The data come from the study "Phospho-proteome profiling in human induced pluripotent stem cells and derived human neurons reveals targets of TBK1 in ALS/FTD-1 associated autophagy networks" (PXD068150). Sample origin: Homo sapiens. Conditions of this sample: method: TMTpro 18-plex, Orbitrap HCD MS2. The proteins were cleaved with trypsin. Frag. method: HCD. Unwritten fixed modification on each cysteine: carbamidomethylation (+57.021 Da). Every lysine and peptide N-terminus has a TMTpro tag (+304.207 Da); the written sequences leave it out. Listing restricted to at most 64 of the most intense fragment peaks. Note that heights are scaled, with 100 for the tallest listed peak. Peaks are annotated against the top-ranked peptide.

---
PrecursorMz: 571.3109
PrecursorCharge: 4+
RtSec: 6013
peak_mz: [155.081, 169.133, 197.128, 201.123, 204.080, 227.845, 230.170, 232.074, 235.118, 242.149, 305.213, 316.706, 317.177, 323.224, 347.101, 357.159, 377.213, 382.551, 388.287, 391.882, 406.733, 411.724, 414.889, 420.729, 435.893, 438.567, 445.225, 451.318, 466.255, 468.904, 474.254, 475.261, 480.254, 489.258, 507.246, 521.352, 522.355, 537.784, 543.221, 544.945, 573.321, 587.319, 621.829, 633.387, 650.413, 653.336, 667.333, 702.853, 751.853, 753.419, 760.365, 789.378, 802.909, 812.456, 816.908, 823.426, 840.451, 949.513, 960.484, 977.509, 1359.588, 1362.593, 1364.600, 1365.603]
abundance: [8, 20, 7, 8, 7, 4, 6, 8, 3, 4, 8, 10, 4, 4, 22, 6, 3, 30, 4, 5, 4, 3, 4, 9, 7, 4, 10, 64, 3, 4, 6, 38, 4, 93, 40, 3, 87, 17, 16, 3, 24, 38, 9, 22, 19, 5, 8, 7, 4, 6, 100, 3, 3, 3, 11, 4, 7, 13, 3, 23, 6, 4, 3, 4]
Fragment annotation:
ion	m/z
y(1) +K	451.318
y(2) +A	522.355
y(3) +Q	650.413
b(3) +RYE	753.419
b(3)^2	377.213
b(4) +S	840.451
b(4)^2	420.729
b(5) +H	977.509
b(5)^2	489.258
b(6)^2 +P	537.784
b(7)^2 +V	587.319
b(7)^3	391.882
b(8)^2 +C	667.333
b(8)^3	445.225
b(9)^2 +A	702.853
b(9)^3	468.904
b(10)^2 +D	760.365
b(10)^3	507.246
b(11)^2 +L	816.908
b(11)^3	544.945
y(3)-NH3	633.387
b(4)-NH3	823.426
b(4)-H2O^2	411.724
b(5)-NH3	960.484
b(5)-H2O^2	480.254
b(10)-NH3^2	751.853
a(4)	812.456
a(5)	949.513
int. PV-CO	169.133
int. PV	197.128
int. CA-CO	204.080
int. CA	232.074
int. HP	235.118
int. LQ	242.149
int. CAD	347.101
int. PVC	357.159
int. PVCAD	543.221
cleaved tag	305.213
Call: RYESHPVCADLQAK
Confidence: 99%
Modifications: only the fixed ones; Monoisotopic mass: 2281.2134 Da; Explained intensity: 77%; Cleavages seen: 11 of 13; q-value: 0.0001; Protein's organism: Homo sapiens; Order not shown by the fragments: R1-E3